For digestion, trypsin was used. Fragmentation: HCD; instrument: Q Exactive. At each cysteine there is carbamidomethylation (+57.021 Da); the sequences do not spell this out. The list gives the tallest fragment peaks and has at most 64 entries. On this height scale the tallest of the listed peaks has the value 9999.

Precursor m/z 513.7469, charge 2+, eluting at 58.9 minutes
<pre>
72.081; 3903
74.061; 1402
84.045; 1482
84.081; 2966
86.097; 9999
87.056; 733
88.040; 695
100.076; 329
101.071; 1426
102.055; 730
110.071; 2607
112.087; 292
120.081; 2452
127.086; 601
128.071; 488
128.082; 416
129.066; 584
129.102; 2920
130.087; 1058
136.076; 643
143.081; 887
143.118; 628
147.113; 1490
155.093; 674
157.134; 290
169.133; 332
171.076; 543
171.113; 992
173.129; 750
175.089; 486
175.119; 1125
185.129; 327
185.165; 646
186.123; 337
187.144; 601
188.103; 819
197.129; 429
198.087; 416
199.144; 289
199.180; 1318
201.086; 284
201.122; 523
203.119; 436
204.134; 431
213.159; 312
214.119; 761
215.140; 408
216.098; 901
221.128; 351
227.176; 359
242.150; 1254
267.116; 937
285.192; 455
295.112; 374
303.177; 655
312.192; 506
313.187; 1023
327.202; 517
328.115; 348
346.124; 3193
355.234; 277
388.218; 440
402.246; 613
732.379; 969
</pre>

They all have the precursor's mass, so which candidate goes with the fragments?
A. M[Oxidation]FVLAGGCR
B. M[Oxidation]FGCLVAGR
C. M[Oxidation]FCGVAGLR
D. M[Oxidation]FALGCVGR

Option B.

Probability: 95%
Fragment annotation: 175.119 = y1 | 303.177 = y3 | 402.246 = y4 | 732.379 = y7 | 295.112 = b2 | 267.116 = a2 | 72.081 = immonium V | 86.097 = immonium L/I | 112.087 = immonium R-NH3 | 120.081 = immonium F